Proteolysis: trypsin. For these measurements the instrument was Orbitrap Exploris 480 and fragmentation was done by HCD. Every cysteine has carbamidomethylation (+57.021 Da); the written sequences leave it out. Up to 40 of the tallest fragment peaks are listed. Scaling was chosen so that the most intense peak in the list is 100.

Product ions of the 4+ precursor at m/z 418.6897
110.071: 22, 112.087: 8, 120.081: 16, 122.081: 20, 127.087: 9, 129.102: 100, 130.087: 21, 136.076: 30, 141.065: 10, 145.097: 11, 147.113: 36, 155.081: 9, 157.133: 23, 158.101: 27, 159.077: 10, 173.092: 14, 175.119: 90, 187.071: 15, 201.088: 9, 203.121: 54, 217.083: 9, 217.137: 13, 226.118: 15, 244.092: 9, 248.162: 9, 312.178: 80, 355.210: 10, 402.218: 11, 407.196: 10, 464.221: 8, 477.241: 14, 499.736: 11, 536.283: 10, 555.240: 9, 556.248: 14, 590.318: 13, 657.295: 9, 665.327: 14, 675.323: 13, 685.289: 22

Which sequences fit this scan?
{"MVQDAEANKEEDHR": "99%"}

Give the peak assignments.
imm(H) 110.071 | imm(R-NH3) 112.087 | y1 175.119 | a2 203.121 | y2 312.178 | y6^2 407.196 | y7^2 464.221 | y8^2 499.736 | y4 556.248 | y11^2 657.295 | y5 685.289

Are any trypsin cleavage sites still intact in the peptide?
Total missed: 1 (after K9).

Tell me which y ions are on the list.
y1, y2, y4, y5, y6, y7, y8 and y11.

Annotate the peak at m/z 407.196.
The ion y6^2 gives the peak at m/z 407.196; it corresponds to the last 6 residues (KEEDHR), charge 2+.

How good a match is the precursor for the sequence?
With a calculated m/z of 418.6902, the error comes to -1.3 ppm.